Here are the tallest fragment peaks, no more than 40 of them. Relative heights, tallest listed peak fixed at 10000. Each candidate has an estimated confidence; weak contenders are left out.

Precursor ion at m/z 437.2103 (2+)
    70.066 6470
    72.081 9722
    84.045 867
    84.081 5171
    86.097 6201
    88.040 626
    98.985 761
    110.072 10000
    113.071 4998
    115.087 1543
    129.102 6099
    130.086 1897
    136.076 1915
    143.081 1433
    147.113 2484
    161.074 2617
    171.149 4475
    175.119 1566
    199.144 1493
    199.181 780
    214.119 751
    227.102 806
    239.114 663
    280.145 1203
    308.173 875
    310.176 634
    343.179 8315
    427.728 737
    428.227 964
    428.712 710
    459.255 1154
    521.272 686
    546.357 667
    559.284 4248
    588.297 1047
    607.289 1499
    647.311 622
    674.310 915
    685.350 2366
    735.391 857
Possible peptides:
  GMPEASGPK - confident, 99%
Modifications: none
Chemical formula: C36H60N10O13S
Precursor error: -0.2 ppm
Explained intensity: 38%
Backbone bonds with an ion: 4 of 8
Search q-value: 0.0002
Protein: Uncharacterized protein KIAA1671 (KIAA1671, Q9BY89)
Protein positions: 804-812
Stretches of unproven order: G1-M2, A5-P8
Explained peaks: imm P = 70.066, imm E-18 = 84.045, imm K-17 = 84.081, y1-18 = 129.102, y1-17 = 130.086, y1 = 147.113, a2 = 161.074, y7^2+ = 343.179, y5 = 459.255, y6 = 588.297, y7 = 685.350

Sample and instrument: Species listed for the study: Homo sapiens and Mus musculus. The peptides come from proteins digested with trypsin. The spectra were recorded on Q Exactive.